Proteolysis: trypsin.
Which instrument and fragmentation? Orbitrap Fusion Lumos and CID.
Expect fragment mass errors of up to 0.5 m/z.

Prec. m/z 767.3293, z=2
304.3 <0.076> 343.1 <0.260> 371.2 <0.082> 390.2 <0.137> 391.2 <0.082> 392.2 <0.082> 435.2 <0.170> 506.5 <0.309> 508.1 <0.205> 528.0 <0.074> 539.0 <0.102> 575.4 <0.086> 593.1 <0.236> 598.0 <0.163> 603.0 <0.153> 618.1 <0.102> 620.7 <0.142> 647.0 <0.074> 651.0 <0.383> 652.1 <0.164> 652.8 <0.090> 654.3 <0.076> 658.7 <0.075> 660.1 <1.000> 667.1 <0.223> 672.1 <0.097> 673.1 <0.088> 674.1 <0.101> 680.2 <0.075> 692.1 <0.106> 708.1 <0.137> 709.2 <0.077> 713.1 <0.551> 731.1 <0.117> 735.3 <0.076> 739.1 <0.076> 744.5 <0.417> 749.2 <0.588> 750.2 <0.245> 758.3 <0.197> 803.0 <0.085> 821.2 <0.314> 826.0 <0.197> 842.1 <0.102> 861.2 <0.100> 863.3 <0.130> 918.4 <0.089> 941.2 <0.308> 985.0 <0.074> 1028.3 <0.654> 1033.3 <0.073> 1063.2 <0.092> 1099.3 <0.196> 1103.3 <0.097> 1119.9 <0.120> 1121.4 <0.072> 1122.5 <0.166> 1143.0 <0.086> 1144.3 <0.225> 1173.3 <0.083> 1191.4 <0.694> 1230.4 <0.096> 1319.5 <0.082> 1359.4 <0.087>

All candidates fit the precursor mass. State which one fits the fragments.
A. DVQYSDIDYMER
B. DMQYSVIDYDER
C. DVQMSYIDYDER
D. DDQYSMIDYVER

Answer: A
b and y ions with a match: 18 for A, 3 for B, 7 for C and 5 for D.

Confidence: 0.99
Marked peaks: y2 (304.3); b3 (343.1); y3 (435.2); b5 (593.1); y4 (598.0); y10++ (660.1); a6 (680.2); b6 (708.1); b6 isotope (709.2); y5 (713.1); prec-H2O++ (758.3); b7 (821.2); y6 (826.0); b8-H2O (918.4); y7 (941.2); y8 (1028.3); b9 (1099.3); y9-H2O (1173.3); y9 (1191.4); b10 (1230.4); y10 (1319.5); b11 (1359.4)